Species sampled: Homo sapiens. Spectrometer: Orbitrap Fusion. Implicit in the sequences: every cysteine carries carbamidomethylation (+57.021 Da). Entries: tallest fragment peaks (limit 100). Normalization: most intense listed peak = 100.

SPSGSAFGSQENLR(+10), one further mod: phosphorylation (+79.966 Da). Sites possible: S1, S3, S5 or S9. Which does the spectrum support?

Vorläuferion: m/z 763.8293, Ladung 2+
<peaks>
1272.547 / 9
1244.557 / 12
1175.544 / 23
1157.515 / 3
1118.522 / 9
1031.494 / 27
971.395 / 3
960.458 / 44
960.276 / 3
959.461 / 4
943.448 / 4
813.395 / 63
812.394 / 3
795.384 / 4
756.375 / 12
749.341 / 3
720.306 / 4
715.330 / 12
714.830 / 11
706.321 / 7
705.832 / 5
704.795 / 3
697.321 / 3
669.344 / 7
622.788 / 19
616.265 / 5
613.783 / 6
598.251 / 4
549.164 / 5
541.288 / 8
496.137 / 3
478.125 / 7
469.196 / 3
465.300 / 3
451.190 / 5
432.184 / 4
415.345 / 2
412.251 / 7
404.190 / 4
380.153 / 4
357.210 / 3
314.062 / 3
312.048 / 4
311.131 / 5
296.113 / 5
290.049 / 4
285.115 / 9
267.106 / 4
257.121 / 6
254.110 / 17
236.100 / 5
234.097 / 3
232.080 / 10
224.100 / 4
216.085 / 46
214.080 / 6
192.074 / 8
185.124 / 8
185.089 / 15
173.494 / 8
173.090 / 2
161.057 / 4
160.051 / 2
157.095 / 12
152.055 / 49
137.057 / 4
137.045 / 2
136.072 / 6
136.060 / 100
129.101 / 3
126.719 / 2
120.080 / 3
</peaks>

Localization to S3 is in line with b2 at 185.089 and y13^2 at 720.306; localization to S1 is not. Take y10 at 1118.522 and y11 at 1175.544: this evidence fits S3 and not S5. The evidence from y7 at 813.395, y8 at 960.458 and y9 at 1031.494 fits S3 and not S9. The modification is placed on S3, which gives SPS(ph)GSAFGSQENLR(+10).

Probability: 99%
Assigned peaks: 120.080 imm F, 157.095 a2, 185.089 b2, 185.124 y1, 254.110 b3-H3PO4, 311.131 b4-H3PO4, 412.251 y3, 469.196 b6-H3PO4, 478.125 b5-H2O, 496.137 b5, 541.288 y4, 549.164 b6-H2O, 616.265 b7-H3PO4, 622.788 y12-H3PO4^2, 669.344 y5, 714.830 precursor-H3PO4^2, 715.330 precursor-H3PO4^2+i, 720.306 y13^2, 756.375 y6, 795.384 y7-H2O, 813.395 y7, 943.448 y8-NH3, 960.458 y8, 1031.494 y9, 1118.522 y10, 1175.544 y11